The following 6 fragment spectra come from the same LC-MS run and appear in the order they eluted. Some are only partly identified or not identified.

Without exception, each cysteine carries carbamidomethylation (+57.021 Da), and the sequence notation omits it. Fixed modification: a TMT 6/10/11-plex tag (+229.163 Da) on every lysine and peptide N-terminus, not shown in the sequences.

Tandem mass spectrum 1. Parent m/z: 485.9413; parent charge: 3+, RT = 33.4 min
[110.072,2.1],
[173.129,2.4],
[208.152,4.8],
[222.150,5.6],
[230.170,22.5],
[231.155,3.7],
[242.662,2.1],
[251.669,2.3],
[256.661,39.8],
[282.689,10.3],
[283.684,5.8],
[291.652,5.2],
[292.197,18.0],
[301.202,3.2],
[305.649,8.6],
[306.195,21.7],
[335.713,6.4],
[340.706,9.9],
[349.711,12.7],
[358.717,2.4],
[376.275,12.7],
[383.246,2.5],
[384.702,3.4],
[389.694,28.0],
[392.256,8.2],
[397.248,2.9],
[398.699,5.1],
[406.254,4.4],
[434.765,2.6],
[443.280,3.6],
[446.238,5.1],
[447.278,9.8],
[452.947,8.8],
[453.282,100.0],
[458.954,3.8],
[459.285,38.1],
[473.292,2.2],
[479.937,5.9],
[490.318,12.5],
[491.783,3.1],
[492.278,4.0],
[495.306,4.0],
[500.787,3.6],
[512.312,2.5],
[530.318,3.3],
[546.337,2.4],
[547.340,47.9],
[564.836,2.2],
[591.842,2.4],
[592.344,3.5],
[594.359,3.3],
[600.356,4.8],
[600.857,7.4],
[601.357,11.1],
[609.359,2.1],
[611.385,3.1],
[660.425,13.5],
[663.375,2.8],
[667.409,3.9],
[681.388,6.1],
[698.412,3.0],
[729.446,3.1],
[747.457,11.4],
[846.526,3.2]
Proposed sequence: RGS[+79.9663]VSLGNK 0.99
Mods: phosphorylation on S3 | Share of listed intensity explained: 63% | Backbone bonds with an ion: 7 of 8
Annotated peaks: 376.28 is y(1) | 490.32 is y(2) | 547.34 is y(3) | 660.43 is y(4) | 747.46 is y(5) | 846.53 is y(6) | 222.15 is b(2)^2 | 305.65 is b(3)^2 | 398.70 is b(5)^2 | 473.29 is y(2)-NH3 | 530.32 is y(3)-NH3 | 729.45 is y(5)-H2O | 512.31 is b(3)-H3PO4 | 256.66 is b(3)-H3PO4^2 | 611.39 is b(4)-H3PO4 | 306.20 is b(4)-H3PO4^2 | 698.41 is b(5)-H3PO4 | 349.71 is b(5)-H3PO4^2 | 389.69 is b(5)-H2O^2 | 406.25 is b(6)-H3PO4^2 | 446.24 is b(6)-H2O^2 | 434.77 is b(7)-H3PO4^2 | 491.78 is b(8)-H3PO4^2 | 453.28 is precursor-H3PO4^3 | 479.94 is precursor-H2O^3 | 230.17 is tag ion

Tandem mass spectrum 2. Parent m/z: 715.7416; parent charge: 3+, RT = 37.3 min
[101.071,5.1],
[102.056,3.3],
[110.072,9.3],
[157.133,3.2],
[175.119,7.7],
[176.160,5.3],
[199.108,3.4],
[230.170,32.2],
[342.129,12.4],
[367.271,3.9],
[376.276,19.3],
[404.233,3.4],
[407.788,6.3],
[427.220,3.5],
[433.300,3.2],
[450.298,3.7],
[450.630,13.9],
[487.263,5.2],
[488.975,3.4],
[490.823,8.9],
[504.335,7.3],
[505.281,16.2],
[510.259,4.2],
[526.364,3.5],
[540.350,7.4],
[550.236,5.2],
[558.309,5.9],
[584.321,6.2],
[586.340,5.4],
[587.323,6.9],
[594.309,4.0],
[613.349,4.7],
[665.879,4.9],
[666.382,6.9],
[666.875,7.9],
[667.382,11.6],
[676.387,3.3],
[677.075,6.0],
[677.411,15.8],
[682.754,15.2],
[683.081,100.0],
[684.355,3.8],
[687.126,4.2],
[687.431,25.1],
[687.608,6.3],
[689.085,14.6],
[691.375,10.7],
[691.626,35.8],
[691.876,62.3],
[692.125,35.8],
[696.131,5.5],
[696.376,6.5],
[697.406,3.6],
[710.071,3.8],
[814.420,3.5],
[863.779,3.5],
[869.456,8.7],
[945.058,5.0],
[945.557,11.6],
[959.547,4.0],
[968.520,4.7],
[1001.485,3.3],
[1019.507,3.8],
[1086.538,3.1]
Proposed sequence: AKRPS[+79.9663]VSFAEGTK 0.90
Mods: phosphorylation on S5 | Share of listed intensity explained: 28% | Backbone bonds with an ion: 3 of 12
Annotated peaks: 376.28 is y(1) | 968.52 is y(7) | 407.79 is b(3)^2 | 490.82 is b(5)-H3PO4^2 | 540.35 is b(6)-H3PO4^2 | 683.08 is precursor-H3PO4^3 | 710.07 is precursor-NH3^3 | 102.06 is immonium E | 230.17 is tag ion

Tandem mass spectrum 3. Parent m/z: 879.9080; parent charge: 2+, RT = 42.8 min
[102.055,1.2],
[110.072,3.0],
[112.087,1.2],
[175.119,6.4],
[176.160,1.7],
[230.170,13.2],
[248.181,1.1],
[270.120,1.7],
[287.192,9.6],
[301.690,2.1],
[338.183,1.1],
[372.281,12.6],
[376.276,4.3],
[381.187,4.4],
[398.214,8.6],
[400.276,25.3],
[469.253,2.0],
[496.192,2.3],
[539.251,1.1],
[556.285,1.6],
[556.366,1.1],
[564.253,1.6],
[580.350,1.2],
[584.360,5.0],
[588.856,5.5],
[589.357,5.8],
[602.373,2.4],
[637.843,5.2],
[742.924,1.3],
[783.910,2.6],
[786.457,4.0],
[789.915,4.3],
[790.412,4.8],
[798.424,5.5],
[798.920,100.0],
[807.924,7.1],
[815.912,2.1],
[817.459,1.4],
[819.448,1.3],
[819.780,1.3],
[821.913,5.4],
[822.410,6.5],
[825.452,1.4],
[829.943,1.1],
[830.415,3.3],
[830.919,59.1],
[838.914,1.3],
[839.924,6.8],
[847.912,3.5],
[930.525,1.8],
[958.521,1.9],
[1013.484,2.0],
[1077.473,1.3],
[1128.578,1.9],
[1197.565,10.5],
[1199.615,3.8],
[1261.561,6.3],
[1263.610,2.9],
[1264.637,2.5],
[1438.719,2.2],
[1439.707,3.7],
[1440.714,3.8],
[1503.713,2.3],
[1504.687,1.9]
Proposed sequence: GLPSPYNM[+15.9949]SAPGS[+79.9663]R 0.99
Mods: oxidation on M8 and phosphorylation on S13 | Share of listed intensity explained: 40% | Backbone bonds with an ion: 6 of 13
Annotated peaks: 175.12 is y(1) | 496.19 is y(4) | 287.19 is b(1) | 400.28 is b(2) | 584.36 is b(4) | 958.52 is b(7) | 398.21 is y(4)-H3PO4 | 469.25 is y(5)-H3PO4 | 556.29 is y(6)-H3PO4 | 1077.47 is y(10)-H3PO4 | 1261.56 is y(12)-H3PO4 | 372.28 is a(2) | 556.37 is a(4) | 930.53 is a(7) | 830.92 is precursor-H3PO4^2 | 847.91 is precursor-CH4SO^2 | 112.09 is immonium R-NH3 | 230.17 is tag ion

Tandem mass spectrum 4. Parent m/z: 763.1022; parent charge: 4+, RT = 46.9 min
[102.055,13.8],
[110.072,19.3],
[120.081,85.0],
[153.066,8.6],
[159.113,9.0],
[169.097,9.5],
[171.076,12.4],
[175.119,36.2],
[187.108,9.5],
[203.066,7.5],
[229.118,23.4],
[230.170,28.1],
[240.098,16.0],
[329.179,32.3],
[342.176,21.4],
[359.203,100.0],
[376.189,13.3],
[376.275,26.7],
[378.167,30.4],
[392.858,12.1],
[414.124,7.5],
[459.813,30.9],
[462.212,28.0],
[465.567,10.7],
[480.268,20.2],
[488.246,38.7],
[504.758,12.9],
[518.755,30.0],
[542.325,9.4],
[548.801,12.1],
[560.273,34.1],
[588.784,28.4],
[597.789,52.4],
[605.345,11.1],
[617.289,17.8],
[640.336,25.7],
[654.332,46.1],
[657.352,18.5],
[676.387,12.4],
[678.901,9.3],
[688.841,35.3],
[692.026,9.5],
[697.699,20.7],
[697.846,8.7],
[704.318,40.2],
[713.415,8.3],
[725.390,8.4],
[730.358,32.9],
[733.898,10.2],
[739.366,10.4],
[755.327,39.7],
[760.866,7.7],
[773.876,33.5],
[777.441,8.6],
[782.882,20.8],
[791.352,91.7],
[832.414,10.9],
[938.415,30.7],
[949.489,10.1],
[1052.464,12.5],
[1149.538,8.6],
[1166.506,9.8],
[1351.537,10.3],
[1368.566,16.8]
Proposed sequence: RS[+79.9663]SDPALTGLSTSVSDNNFSSEEPSR 0.65; alternatively RSS[+79.9663]DPALTGLSTSVSDNNFSSEEPSR 0.30
Same sequence; the site is what is uncertain.
Annotated peaks, assuming the first: 175.12 is y(1) | 359.20 is y(3) | 488.25 is y(4) | 617.29 is y(5) | 704.32 is y(6) | 791.35 is y(7) | 938.42 is y(8) | 1052.46 is y(9) | 1166.51 is y(10) | 1368.57 is y(12) | 755.33 is b(4) | 378.17 is b(4)^2 | 462.21 is b(6)^2 | 518.76 is b(7)^2 | 597.79 is b(9)^2 | 654.33 is b(10)^2 | 697.85 is b(11)^2 | 342.18 is y(3)-NH3 | 1351.54 is y(12)-NH3 | 542.33 is b(3)-H3PO4 | 657.35 is b(4)-H3PO4 | 329.18 is b(4)-H3PO4^2 | 560.27 is b(8)-H2O^2 | 548.80 is b(9)-H3PO4^2 | 588.78 is b(9)-H2O^2 | 605.35 is b(10)-H3PO4^2 | 688.84 is b(11)-H2O^2 | 739.37 is b(12)-H2O^2 | 782.88 is b(13)-H2O^2 | 832.41 is b(14)-H2O^2 | 159.11 is internal SV-CO | 169.10 is internal PA | 187.11 is internal SV | 203.07 is internal SD | 102.06 is immonium E | 120.08 is immonium F | 230.17 is tag ion

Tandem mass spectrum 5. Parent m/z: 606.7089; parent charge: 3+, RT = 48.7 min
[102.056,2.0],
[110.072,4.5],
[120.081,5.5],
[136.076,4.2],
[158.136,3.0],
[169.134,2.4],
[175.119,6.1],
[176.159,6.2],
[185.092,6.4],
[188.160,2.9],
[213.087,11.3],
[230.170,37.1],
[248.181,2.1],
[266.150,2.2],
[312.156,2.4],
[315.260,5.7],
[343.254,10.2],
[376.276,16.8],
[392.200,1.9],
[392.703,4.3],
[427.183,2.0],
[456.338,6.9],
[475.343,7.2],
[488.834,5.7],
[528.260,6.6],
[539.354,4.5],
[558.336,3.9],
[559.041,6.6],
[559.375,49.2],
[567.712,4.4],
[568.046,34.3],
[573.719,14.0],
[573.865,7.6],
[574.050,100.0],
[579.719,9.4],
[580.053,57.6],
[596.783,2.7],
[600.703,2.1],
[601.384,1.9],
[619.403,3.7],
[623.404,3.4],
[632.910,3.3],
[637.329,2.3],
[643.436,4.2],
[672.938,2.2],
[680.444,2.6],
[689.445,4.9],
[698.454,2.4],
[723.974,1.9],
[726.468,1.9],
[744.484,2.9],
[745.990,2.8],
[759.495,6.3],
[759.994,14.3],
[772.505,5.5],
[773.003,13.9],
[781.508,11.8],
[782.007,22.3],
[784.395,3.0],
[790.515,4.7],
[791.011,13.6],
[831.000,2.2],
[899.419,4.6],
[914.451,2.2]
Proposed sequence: LLYKTS[+79.9663]VVK 0.98
Mods: phosphorylation on S6 | Share of listed intensity explained: 38% | Backbone bonds with an ion: 7 of 8
Annotated peaks: 376.28 is y(1) | 475.34 is y(2) | 343.25 is b(1) | 456.34 is b(2) | 619.40 is b(3) | 488.83 is b(4)^2 | 539.35 is b(5)^2 | 643.44 is y(4)-H3PO4 | 744.48 is y(5)-H3PO4 | 632.91 is y(7)-H3PO4^2 | 689.45 is y(8)-H3PO4^2 | 573.87 is b(6)-H3PO4^2 | 623.40 is b(7)-H3PO4^2 | 672.94 is b(8)-H3PO4^2 | 315.26 is a(1) | 574.05 is precursor-H3PO4^3 | 600.70 is precursor-H2O^3 | 136.08 is immonium Y | 230.17 is tag ion

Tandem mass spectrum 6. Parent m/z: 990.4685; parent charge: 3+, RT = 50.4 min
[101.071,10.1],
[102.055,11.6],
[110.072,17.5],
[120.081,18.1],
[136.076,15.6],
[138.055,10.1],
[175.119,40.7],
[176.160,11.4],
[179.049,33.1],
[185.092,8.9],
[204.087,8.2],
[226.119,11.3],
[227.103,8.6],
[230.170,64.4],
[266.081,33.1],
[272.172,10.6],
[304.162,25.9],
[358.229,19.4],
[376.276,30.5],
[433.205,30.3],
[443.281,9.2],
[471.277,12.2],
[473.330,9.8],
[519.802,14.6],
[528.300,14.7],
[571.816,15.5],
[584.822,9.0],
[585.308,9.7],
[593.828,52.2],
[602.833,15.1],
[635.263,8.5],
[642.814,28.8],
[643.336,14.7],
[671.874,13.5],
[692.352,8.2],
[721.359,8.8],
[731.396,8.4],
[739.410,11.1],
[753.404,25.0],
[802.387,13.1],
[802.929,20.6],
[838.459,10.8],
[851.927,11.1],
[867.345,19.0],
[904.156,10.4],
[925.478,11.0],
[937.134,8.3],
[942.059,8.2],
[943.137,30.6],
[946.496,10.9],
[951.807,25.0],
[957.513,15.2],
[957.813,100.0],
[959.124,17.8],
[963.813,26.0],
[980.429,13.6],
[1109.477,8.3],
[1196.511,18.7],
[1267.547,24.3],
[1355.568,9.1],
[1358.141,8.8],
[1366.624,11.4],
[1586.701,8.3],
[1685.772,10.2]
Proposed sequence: QTS[+79.9663]KGEDVGYVASEITMSDEER 0.70; alternatively QT[+79.9663]SKGEDVGYVASEITMSDEER 0.25
Same sequence; the site is what is uncertain.
Annotated peaks, assuming the first: 175.12 is y(1) | 304.16 is y(2) | 433.21 is y(3) | 635.26 is y(5) | 867.35 is y(7) | 980.43 is y(8) | 1109.48 is y(9) | 1196.51 is y(10) | 1267.55 is y(11) | 1366.62 is y(12) | 1586.70 is y(14) | 1685.77 is y(15) | 358.23 is b(1) | 585.31 is b(6)^2 | 642.81 is b(7)^2 | 692.35 is b(8)^2 | 802.39 is b(10)^2 | 851.93 is b(11)^2 | 528.30 is b(3)-H3PO4 | 443.28 is b(4)-H3PO4^2 | 593.83 is b(7)-H3PO4^2 | 671.87 is b(9)-H3PO4^2 | 753.40 is b(10)-H3PO4^2 | 838.46 is b(12)-H3PO4^2 | 946.50 is b(14)-H3PO4^2 | 957.81 is precursor-H3PO4^3 | 101.07 is immonium Q | 102.06 is immonium E | 136.08 is immonium Y | 230.17 is tag ion

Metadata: Sample: Mus musculus. Recorded for this sample: material: liver; extract: phosphopeptides (IMAC enrichment). The digesting enzyme was trypsin. Instrument and fragmentation method: Q Exactive Plus, HCD.